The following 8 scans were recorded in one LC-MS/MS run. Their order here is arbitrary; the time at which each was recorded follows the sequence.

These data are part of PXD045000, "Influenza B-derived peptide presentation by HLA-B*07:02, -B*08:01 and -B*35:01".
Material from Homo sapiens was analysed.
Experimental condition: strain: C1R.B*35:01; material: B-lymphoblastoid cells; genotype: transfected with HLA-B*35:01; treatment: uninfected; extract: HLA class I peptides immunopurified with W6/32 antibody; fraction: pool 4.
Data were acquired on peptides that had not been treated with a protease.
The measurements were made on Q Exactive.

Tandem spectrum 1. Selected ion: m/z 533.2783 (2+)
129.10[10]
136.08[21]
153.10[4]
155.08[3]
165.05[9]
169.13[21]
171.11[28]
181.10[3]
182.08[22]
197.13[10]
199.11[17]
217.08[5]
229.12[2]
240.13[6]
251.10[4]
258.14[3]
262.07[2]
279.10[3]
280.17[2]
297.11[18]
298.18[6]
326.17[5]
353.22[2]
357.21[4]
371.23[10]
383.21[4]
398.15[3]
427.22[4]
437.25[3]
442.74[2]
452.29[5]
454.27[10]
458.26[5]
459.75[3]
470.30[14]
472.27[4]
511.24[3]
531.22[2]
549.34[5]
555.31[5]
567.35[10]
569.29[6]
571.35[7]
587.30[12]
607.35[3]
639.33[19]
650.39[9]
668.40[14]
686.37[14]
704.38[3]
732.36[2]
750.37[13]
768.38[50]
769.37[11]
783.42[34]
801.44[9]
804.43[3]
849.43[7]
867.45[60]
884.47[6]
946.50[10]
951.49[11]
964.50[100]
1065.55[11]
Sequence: TPVEKLTDY [very high, 99%]
Peak annotations: 182.08: y1; 297.11: y2; 398.15: y3; 511.24: y4; 639.33: y5; 768.38: y6; 867.45: y7; 964.50: y8; 199.11: b2; 298.18: b3; 427.22: b4; 555.31: b5; 668.40: b6; 884.47: b8; 442.74: b8 2+; 279.10: y2-H2O; 750.37: y6-H2O; 849.43: y7-H2O; 181.10: b2-H2O; 280.17: b3-H2O; 650.39: b6-H2O; 171.11: a2; 1065.55: parent; 169.13: int. PV-CO; 197.13: int. PV; 217.08: int. TD; 229.12: int. VE; 240.13: int. EK-H2O; 258.14: int. EK; 326.17: int. PVE; 353.22: int. EKL-H2O; 357.21: int. VEK; 371.23: int. EKL; 454.27: int. PVEK; 458.26: int. KLTD; 470.30: int. VEKL; 472.27: int. EKLT; 567.35: int. PVEKL; 136.08: immonium Y
Eluted at 37.9 min

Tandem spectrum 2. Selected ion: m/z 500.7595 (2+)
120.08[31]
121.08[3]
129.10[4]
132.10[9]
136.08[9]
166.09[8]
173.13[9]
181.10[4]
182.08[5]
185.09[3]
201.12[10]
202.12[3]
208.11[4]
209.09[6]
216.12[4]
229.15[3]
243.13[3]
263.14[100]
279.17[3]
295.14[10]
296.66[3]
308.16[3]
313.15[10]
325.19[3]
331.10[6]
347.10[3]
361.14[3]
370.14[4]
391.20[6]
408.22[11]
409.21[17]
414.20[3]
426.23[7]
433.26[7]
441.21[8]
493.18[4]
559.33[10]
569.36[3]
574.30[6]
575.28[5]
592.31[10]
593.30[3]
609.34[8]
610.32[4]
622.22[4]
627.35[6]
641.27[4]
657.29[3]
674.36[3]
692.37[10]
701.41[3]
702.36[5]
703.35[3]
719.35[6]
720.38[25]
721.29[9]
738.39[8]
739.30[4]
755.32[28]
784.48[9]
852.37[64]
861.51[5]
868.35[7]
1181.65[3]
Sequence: QPVTPSQPF [very high, 99%]
Peak annotations: 166.09: y1; 263.14: y2; 391.20: y3; 575.28: y5; 325.19: b3; 426.23: b4; 610.32: b6; 738.39: b7; 208.11: b2-H2O; 209.09: b2-NH3; 308.16: b3-NH3; 408.22: b4-H2O; 409.21: b4-NH3; 592.31: b6-H2O; 593.30: b6-NH3; 720.38: b7-H2O; 295.14: int. PSQ-H2O; 313.15: int. PSQ; 414.20: int. TPSQ
Eluted at 46.6 min

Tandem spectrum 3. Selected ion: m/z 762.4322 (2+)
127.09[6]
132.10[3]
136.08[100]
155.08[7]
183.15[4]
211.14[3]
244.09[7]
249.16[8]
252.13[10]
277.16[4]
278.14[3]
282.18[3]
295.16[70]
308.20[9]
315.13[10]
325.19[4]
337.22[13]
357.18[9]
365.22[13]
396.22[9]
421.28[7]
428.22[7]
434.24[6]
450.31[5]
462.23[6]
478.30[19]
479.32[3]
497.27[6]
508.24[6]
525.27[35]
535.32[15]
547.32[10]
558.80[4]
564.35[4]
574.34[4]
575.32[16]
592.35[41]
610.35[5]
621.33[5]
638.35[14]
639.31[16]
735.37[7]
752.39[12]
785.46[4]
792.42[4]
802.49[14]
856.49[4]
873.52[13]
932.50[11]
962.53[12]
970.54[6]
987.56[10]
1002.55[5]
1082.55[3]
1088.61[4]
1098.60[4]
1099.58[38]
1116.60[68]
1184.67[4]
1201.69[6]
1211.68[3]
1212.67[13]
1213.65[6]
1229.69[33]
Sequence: GPPILNPIANEIYL [very high, 98%]
Peak annotations: 132.10: y1; 295.16: y2; 932.50: y8; 155.08: b2; 252.13: b3; 365.22: b4; 478.30: b5; 592.35: b6; 802.49: b8; 873.52: b9; 987.56: b10; 1116.60: b11; 1229.69: b12; 277.16: y2-H2O; 574.34: b6-H2O; 575.32: b6-NH3; 856.49: b9-NH3; 970.54: b10-NH3; 1098.60: b11-H2O; 1099.58: b11-NH3; 1211.68: b12-H2O; 1212.67: b12-NH3; 127.09: a2; 337.22: a4; 450.31: a5; 564.35: a6; 1088.61: a11; 1201.69: a12; 183.15: int. PI-CO; 211.14: int. PI; 244.09: int. NE; 282.18: int. PIA; 308.20: int. PPI; 315.13: int. ANE; 325.19: int. LNP; 357.18: int. NEI; 396.22: int. NPIA; 421.28: int. PPIL; 428.22: int. IANE; 525.27: int. PIANE; 535.32: int. PPILN; 638.35: int. PIANEI; 136.08: immonium Y
Eluted at 76.7 min

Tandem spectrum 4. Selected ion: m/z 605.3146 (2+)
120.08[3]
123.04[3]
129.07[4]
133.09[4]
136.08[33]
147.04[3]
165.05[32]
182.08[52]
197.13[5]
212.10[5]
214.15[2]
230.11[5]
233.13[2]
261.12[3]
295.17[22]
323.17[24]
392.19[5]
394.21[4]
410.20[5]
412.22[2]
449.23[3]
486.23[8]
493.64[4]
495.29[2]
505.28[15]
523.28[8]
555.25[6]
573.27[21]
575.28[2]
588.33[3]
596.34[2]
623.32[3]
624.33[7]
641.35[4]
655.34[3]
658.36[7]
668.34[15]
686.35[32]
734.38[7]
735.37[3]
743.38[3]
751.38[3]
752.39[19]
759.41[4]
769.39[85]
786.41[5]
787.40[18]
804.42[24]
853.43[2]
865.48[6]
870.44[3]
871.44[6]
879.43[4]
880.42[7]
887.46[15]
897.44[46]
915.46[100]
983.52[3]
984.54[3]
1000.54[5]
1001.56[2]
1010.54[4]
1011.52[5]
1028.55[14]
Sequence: YPGPASLTQIY [high, 90%]; PYGPASLTQIY [very low, 5%]
Peak annotations, taking the likeliest candidate: 182.08: y1; 295.17: y2; 261.12: b2; 486.23: b5; 573.27: b6; 686.35: b7; 787.40: b8; 915.46: b9; 1028.55: b10; 555.25: b6-H2O; 668.34: b7-H2O; 769.39: b8-H2O; 897.44: b9-H2O; 1010.54: b10-H2O; 1011.52: b10-NH3; 233.13: a2; 658.36: a7; 759.41: a8; 887.46: a9; 1000.54: a10; 212.10: int. TQ-H2O; 230.11: int. TQ; 323.17: int. PGPA; 410.20: int. PGPAS; 136.08: immonium Y
Eluted at 64.9 min

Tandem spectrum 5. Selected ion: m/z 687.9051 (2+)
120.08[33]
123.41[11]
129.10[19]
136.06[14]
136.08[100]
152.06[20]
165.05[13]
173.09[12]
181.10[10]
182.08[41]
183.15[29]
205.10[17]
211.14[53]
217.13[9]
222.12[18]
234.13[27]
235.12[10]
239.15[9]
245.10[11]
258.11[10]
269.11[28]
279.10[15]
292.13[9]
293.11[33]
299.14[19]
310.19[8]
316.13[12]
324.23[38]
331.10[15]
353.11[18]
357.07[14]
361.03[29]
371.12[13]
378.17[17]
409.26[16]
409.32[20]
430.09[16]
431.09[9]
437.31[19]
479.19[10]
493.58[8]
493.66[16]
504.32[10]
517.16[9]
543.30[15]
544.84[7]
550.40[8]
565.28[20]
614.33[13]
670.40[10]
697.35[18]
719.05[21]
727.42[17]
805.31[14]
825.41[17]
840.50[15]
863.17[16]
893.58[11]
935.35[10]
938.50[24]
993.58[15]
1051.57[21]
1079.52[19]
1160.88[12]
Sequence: IPLILQSKNVSY [very high, 99%]
Peak annotations: 182.08: y1; 269.11: y2; 697.35: y6; 825.41: y7; 938.50: y8; 1051.57: y9; 211.14: b2; 324.23: b3; 437.31: b4; 550.40: b5; 893.58: b8; 504.32: b9 2+; 544.84: b10-H2O 2+; 183.15: a2; 409.32: a4; 136.08: immonium Y
Eluted at 54.1 min

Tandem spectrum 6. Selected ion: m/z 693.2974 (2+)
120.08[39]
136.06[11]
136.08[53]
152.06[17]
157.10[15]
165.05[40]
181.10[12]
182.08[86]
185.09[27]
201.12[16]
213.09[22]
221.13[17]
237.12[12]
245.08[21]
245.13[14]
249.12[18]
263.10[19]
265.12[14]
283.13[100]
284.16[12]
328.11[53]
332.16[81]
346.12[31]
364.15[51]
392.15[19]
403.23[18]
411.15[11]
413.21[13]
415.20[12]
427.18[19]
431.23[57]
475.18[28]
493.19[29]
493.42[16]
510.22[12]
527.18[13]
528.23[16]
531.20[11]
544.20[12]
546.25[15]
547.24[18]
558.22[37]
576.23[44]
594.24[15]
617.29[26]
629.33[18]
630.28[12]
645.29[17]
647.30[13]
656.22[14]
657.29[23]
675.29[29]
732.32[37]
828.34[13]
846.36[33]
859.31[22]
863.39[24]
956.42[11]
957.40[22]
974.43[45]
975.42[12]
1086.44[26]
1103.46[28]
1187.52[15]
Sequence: SPFVGEDNQETY [very high, 99%]
Peak annotations: 182.08: y1; 283.13: y2; 185.09: b2; 332.16: b3; 431.23: b4; 617.29: b6; 732.32: b7; 846.36: b8; 1103.46: b10; 265.12: y2-H2O; 413.21: b4-H2O; 956.42: b9-H2O; 957.40: b9-NH3; 1086.44: b10-NH3; 157.10: a2; 403.23: a4; 245.08: int. ED; 245.13: int. PF; 645.29: int. PFVGED; 120.08: immonium F; 136.08: immonium Y
Eluted at 48.7 min

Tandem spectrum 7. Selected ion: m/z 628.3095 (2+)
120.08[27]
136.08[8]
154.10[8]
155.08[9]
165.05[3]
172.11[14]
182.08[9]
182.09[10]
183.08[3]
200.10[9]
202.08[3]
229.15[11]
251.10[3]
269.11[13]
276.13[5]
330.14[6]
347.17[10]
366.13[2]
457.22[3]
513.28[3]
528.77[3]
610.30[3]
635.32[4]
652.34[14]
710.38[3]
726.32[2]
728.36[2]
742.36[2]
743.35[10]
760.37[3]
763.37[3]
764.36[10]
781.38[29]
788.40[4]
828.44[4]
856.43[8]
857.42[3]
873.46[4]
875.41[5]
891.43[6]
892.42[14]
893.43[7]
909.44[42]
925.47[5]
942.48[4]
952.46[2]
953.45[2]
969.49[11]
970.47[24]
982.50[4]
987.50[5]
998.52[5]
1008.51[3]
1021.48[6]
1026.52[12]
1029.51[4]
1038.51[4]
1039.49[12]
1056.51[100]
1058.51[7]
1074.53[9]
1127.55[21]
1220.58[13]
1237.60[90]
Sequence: QAFQERLNSY [very high, 99%]
Peak annotations: 182.08: y1; 269.11: y2; 652.34: y5; 781.38: y6; 909.44: y7; 1056.51: y8; 1127.55: y9; 200.10: b2; 347.17: b3; 760.37: b6; 873.46: b7; 987.50: b8; 1074.53: b9; 251.10: y2-H2O; 366.13: y3-NH3; 635.32: y5-NH3; 763.37: y6-H2O; 764.36: y6-NH3; 891.43: y7-H2O; 892.42: y7-NH3; 1038.51: y8-H2O; 1039.49: y8-NH3; 182.09: b2-H2O; 183.08: b2-NH3; 330.14: b3-NH3; 457.22: b4-H2O; 742.36: b6-H2O; 743.35: b6-NH3; 856.43: b7-NH3; 969.49: b8-H2O; 970.47: b8-NH3; 172.11: a2; 202.08: int. NS; 276.13: int. FQ; 513.28: int. ERLN; 136.08: immonium Y
Eluted at 37.5 min

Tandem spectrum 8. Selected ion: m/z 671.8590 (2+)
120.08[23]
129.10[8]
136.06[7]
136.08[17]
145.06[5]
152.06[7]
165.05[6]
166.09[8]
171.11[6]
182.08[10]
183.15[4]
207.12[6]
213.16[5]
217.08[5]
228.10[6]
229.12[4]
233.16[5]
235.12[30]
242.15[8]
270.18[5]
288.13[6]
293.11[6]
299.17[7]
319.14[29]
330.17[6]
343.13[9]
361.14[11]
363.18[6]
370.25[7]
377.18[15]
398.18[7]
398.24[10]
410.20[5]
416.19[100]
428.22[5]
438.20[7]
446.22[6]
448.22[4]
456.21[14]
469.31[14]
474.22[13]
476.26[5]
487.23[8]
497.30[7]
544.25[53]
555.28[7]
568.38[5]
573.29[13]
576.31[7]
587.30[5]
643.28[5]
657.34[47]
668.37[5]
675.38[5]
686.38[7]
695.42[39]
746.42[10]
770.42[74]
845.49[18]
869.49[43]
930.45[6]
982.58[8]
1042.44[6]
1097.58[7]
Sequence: GSTDLVLIGAPHY [very high, 99%]
Peak annotations: 182.08: y1; 319.14: y2; 416.19: y3; 487.23: y4; 544.25: y5; 657.34: y6; 770.42: y7; 869.49: y8; 982.58: y9; 145.06: b2; 361.14: b4; 474.22: b5; 573.29: b6; 686.38: b7; 398.18: y3-H2O; 228.10: b3-H2O; 343.13: b4-H2O; 456.21: b5-H2O; 555.28: b6-H2O; 668.37: b7-H2O; 446.22: a5; 171.11: int. IG; 207.12: int. PH-CO; 213.16: int. LV; 217.08: int. TD; 229.12: int. DL; 235.12: int. PH; 242.15: int. IGA; 330.17: int. TDL; 363.18: int. GAPH; 136.08: immonium Y
Eluted at 58.2 min